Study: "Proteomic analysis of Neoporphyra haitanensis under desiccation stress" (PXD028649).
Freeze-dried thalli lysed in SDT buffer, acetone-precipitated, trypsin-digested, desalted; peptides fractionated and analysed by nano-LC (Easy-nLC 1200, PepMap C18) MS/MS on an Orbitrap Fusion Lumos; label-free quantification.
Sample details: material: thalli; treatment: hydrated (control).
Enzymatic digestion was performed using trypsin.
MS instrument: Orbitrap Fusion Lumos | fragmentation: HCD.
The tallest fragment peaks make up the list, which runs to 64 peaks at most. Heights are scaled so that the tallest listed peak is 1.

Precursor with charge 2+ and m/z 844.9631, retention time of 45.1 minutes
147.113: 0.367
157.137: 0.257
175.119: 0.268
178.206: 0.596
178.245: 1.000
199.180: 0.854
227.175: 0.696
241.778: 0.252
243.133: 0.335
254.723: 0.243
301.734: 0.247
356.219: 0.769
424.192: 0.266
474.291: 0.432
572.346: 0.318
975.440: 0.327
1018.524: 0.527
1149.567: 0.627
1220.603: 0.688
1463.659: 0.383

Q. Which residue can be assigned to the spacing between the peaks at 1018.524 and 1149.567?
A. The distance between the peaks is 131.043, which fits the residue mass of methionine (M), 131.040.

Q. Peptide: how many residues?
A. A total of 15 residues.

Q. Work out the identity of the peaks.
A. 147.113 -> y1 | 474.291 -> y4 | 1018.524 -> y9 | 1149.567 -> y10 | 1220.603 -> y11 | 227.175 -> b2 | 356.219 -> b3 | 199.180 -> a2 | 243.133 -> int IE

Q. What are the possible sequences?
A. IIELAMSDKVDDLVK (0.99)

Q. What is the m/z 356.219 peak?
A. The ion b3 gives the peak at m/z 356.219; it corresponds to the first 3 residues (IIE), charge 1+.

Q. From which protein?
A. Uncharacterized protein (I4F81_010933, A0ACC3CFA3, Pyropia yezoensis), residues 278 to 292 (other genes whose proteins hold it: 1).

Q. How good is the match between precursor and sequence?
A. Error in ppm: +3.0 (calculated m/z 844.9606).

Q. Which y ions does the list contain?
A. y1, y4, y9, y10 and y11.